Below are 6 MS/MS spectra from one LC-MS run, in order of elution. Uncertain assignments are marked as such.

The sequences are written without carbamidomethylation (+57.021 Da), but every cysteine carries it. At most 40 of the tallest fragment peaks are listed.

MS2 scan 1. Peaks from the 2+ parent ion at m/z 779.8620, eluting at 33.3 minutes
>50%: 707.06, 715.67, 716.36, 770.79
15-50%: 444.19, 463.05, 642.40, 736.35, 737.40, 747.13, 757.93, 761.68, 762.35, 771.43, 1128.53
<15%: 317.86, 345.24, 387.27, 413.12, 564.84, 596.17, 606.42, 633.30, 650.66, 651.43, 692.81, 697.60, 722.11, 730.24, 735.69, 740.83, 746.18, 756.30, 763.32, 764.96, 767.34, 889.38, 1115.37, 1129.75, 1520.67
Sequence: S[Phospho]ETAPAAPAAPAPAEK
Conf.: very low
Other candidates: PCPTPPVTPGS[Phospho]RGR [very low]
The fragments do not clearly separate these candidates.
Ions assigned for the leading candidate: 444.19 y_4; 770.79 precursor-H2O^2; 1115.37 b_12

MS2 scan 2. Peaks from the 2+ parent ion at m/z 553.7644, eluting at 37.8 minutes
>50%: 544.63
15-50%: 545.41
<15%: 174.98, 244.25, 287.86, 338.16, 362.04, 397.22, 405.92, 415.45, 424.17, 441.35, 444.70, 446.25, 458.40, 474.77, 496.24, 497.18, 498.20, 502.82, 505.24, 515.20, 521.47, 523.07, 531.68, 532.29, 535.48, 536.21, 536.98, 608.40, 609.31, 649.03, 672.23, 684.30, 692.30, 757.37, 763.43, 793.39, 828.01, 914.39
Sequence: no confident match

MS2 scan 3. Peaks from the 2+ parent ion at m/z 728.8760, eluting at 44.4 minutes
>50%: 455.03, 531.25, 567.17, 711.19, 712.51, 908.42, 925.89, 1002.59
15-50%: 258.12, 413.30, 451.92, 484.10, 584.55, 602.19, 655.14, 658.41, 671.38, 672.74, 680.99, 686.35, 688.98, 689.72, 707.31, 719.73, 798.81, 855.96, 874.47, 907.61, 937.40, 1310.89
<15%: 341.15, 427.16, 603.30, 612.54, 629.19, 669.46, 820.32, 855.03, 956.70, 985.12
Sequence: [Acetyl]-AELVQGQSAPVGMK
Conf.: high
Other candidates: none close
Ions assigned: 427.16 a_4; 455.03 b_4; 531.25 y_5; 602.19 y_6; 603.30 y_6 isotope; 671.38 y_7-H2O; 672.74 y_13^2; 719.73 precursor-H2O^2; 874.47 y_9; 908.42 b_9-H2O; 1002.59 y_10

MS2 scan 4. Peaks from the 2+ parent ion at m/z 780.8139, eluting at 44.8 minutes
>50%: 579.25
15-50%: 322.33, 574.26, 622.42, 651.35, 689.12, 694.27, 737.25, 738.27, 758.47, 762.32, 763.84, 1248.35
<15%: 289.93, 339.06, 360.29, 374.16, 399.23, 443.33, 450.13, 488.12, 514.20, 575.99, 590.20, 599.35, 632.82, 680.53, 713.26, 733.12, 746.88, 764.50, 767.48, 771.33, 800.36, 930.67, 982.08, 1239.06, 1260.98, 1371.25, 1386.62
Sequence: [Acetyl]-AGAACCFSDEQFR
Conf.: moderate
Other candidates: none close
Ions assigned: 450.13 y_3; 579.25 y_4; 651.35 y_10-H2O^2; 694.27 y_5; 762.32 b_7-H2O; 982.08 b_9; 1248.35 y_9; 1386.62 b_12

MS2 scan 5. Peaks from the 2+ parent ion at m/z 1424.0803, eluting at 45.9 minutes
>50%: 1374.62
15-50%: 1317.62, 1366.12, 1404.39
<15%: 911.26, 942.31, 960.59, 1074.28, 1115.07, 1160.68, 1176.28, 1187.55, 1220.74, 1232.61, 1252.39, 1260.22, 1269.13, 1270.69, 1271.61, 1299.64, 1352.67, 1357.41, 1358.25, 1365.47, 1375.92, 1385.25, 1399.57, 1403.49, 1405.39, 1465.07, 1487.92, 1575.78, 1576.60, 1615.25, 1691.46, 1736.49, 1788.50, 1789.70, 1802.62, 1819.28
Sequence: not identified

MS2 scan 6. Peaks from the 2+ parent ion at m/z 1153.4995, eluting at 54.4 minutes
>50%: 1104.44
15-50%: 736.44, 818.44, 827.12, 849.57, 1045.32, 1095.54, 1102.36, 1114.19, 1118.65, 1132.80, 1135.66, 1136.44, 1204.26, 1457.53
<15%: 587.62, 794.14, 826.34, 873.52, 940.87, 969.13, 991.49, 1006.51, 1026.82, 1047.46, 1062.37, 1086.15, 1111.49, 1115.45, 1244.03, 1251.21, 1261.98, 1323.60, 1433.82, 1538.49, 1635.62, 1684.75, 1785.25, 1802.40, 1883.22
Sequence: [Gln->pyro-Glu]-QM[Oxidation]NMS[Phospho]PPPGNAGPVIMSLEEK
Conf.: low
Other candidates: [Gln->pyro-Glu]-QMNM[Oxidation]S[Phospho]PPPGNAGPVIMSLEEK [low]
The fragments leave the site open.
Ions assigned for the leading candidate: 587.62 y_11^2; 736.44 y_6; 818.44 y_16^2; 1045.32 y_9; 1102.36 y_10; 1104.44 precursor-H3PO4^2; 1204.26 b_11; 1457.53 b_14; 1538.49 y_15; 1635.62 y_16

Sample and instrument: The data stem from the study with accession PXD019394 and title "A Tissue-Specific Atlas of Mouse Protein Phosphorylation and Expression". Taxonomy: Mus musculus. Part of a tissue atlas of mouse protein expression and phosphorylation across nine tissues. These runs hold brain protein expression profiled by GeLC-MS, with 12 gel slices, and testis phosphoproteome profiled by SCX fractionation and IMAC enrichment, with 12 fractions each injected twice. Experimental condition: run type: fraction series; material: testis; extract: phosphopeptides, SCX-IMAC enrichment; fraction: 3. Digest: trypsin. Instrument used: LTQ Orbitrap. Fragmentation used: CID. MS2 resolution: low (0.5 m/z tolerance).